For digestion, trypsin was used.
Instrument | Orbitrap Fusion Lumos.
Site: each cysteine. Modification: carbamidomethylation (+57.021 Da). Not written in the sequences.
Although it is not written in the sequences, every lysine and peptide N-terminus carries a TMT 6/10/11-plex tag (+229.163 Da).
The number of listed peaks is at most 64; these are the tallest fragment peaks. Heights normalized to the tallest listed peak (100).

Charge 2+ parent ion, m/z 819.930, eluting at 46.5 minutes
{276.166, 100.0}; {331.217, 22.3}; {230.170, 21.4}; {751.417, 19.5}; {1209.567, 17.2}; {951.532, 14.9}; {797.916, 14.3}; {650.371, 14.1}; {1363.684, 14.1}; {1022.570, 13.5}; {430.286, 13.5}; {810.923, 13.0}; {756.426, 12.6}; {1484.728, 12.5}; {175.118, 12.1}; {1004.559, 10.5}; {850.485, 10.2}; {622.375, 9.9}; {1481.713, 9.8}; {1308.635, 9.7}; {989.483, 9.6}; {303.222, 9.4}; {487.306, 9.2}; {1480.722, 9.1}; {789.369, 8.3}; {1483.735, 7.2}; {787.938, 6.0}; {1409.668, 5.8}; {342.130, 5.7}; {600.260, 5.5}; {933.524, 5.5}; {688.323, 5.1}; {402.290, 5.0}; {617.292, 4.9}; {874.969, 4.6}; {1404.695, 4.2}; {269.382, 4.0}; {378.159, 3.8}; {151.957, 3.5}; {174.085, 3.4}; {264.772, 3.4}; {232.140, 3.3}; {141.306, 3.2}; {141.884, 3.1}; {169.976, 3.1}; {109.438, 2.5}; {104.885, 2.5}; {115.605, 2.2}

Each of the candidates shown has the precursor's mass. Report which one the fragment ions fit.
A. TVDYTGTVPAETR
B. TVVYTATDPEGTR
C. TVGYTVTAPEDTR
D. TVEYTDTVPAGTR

Selected: C, TVGYTVTAPEDTR.

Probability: 99%
Marked peaks:
175.118,y1
276.166,y2
617.292,y5
688.323,y6
789.369,y7
989.483,y9
1209.567,y11
1308.635,y12
331.217,b1
430.286,b2
487.306,b3
650.371,b4
751.417,b5
850.485,b6
951.532,b7
1022.570,b8
1363.684,b11
600.260,y5-NH3
933.524,b7-H2O
1004.559,b8-H2O
303.222,a1
402.290,a2
622.375,a4
810.923,parent-H2O^2
342.130,internal-PED
230.170,intact tag